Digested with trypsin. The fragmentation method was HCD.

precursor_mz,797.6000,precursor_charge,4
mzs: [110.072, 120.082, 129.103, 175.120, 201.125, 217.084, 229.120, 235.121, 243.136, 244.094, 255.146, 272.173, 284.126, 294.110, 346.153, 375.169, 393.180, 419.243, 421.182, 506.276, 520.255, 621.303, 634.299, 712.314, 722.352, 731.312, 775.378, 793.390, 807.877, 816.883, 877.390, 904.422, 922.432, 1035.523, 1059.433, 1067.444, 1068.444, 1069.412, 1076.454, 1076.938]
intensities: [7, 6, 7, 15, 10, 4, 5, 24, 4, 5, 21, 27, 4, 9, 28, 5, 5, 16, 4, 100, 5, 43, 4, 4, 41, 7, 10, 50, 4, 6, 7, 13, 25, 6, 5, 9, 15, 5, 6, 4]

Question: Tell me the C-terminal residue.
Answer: Arginine, i.e. R.

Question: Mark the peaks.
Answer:
110.07: imm H
120.08: imm F
175.12: y1
201.13: internal DL-28
217.08: internal TD
229.12: internal DL
235.12: b2
243.14: internal LE
244.09: internal DQ
255.15: y2-17
272.17: y2
284.13: internal PEG
346.15: b3-18
375.17: b7^2
419.24: y3
421.18: b4
506.28: y4
520.26: b5
621.30: y5
634.30: b6
722.35: y6
731.31: b7-18
775.38: y7-18
793.39: y7
877.39: b8
904.42: y8-18
922.43: y8
1035.52: y9
1068.44: b18-17^2

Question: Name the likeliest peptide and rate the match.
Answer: HPEGVNDQM(ox)EERPIC(cam)TQDLEATDSFPR
Estimated confidence: probable, 90%
Other possibilities: none

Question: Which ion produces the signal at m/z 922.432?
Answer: The signal at m/z 922.432 is annotated y8: the last 8 residues (EATDSFPR), charge 1+.

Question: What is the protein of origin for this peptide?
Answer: Melanoma-associated antigen B10 (MAGEB10, Q96LZ2), residues 82 to 108.

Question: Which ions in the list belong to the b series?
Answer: b2, b4, b5, b6, b7 and b8.

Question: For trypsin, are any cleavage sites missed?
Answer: Missed cleavages: none.